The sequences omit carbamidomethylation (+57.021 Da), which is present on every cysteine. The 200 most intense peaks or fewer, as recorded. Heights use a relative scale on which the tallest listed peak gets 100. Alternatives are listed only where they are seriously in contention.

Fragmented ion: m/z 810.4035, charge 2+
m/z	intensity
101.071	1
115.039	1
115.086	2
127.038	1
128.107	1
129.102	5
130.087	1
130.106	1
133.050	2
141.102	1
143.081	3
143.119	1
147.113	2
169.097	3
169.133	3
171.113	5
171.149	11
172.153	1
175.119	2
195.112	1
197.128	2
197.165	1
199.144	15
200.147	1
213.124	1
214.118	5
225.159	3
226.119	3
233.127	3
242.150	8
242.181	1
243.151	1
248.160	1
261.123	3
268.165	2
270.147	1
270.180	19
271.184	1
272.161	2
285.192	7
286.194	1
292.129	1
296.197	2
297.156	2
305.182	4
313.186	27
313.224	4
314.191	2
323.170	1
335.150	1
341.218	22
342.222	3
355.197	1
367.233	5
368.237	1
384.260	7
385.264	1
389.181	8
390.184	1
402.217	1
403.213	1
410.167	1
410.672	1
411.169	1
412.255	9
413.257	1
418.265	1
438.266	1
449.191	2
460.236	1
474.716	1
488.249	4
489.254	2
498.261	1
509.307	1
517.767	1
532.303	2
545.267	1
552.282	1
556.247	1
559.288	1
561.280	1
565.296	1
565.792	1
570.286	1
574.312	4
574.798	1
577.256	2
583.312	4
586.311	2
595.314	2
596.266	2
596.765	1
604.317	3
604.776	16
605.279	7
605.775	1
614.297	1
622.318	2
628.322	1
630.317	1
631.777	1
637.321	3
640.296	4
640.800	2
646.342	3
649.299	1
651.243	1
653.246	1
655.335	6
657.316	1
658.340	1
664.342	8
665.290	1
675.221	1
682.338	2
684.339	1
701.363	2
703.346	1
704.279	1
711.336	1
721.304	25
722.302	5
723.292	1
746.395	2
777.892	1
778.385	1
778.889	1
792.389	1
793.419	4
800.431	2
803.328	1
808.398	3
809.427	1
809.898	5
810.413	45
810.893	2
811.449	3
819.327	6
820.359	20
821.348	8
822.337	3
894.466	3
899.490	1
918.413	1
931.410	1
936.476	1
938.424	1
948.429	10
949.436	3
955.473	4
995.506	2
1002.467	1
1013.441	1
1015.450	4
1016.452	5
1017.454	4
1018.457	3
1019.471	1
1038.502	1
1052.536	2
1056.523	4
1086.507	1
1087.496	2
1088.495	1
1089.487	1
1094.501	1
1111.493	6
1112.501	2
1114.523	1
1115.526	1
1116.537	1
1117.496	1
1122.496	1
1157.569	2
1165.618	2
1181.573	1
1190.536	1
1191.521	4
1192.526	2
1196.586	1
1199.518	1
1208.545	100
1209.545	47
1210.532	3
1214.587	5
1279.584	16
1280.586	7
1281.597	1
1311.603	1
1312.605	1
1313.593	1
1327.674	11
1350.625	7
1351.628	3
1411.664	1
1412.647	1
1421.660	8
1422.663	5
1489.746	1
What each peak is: 101.07 is imm Q; 115.09 is int. AA-CO; 141.10 is int. AP-CO; 143.08 is int. AA; 143.12 is int. VA-CO; 169.10 is int. AP; 171.11 is int. VA; 171.15 is a(2); 172.15 is a(2) 13C; 175.12 is y(1); 199.14 is b(2); 200.15 is b(2) 13C; 214.12 is int. AAA; 233.13 is int. PY-CO; 242.15 is int. VAA; 243.15 is int. VAA 13C; 261.12 is int. PY; 270.18 is b(3); 271.18 is b(3) 13C; 292.13 is int. YQ; 313.19 is int. VAAA; 313.22 is a(4); 314.19 is int. VAAA 13C; 335.15 is y(2); 341.22 is b(4); 342.22 is b(4) 13C; 384.26 is a(5); 385.26 is a(5) 13C; 389.18 is int. PYQ; 390.18 is int. PYQ 13C; 412.26 is b(5); 413.26 is b(5) 13C; 449.19 is y(3); 474.72 is y(8)++; 488.25 is int. PYQV; 489.25 is int. PYQV 13C; 509.31 is b(6); 545.27 is int. PYQVG; 556.25 is y(9)++; 577.26 is y(4); 596.27 is y(10)-NH3++; 596.77 is y(10)-NH3++ 13C; 604.78 is y(10)++; 605.28 is y(10)++ 13C; 631.78 is y(11)-NH3++; 640.30 is y(11)++; 640.80 is y(11)++ 13C; 704.28 is y(6)-NH3; 711.34 is y(13)++; 721.30 is y(6); 722.30 is y(6) 13C; 800.43 is b(8); 899.49 is b(9); 931.41 is y(8)-NH3; 948.43 is y(8); 949.44 is y(8) 13C; 1111.49 is y(9); 1112.50 is y(9) 13C; 1190.54 is y(10)-H2O; 1191.52 is y(10)-NH3; 1192.53 is y(10)-NH3 13C; 1208.55 is y(10); 1209.55 is y(10) 13C; 1279.58 is y(11); 1280.59 is y(11) 13C; 1281.60 is y(11) 13C2; 1350.63 is y(12); 1351.63 is y(12) 13C; 1421.66 is y(13); 1422.66 is y(13) 13C
Likeliest peptide: VVAAAPYQVGSQNCR
Conf.: very high
Precursor mass error: +2.4 ppm
Intensity explained: 61%
Bond coverage: 12 of 14
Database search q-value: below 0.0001

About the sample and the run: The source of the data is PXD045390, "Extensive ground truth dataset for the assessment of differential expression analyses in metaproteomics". Proteolysis was carried out with trypsin. Which instrument and fragmentation? Orbitrap Exploris 480 and HCD.